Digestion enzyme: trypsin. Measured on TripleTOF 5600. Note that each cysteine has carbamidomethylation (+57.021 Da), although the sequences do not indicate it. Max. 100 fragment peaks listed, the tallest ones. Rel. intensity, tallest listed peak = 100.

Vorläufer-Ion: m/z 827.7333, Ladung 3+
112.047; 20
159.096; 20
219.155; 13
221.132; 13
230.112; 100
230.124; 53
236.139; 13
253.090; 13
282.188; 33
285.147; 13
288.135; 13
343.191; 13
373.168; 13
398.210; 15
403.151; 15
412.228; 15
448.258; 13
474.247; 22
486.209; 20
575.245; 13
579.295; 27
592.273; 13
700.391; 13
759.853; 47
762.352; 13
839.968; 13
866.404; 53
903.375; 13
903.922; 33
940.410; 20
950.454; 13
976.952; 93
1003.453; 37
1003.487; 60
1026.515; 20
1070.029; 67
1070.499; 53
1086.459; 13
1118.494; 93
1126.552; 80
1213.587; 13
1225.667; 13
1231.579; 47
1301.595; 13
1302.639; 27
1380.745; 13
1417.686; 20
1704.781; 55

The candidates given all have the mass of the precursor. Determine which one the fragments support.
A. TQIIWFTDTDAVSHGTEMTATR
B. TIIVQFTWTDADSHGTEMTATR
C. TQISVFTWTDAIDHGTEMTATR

The answer is C. b and y ions with a match: 7 for A, 4 for B and 12 for C.

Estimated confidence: 99%
Explained peaks: 230.112 (b2); 288.135 (int. TW); 343.191 (b3); 448.258 (y4); 579.295 (y5); 759.853 (y14^2+); 866.404 (y8); 976.952 (y17^2+); 1003.453 (y9); 1118.494 (y10); 1126.552 (y20^2+); 1213.587 (y11-H2O); 1231.579 (y11); 1704.781 (y15)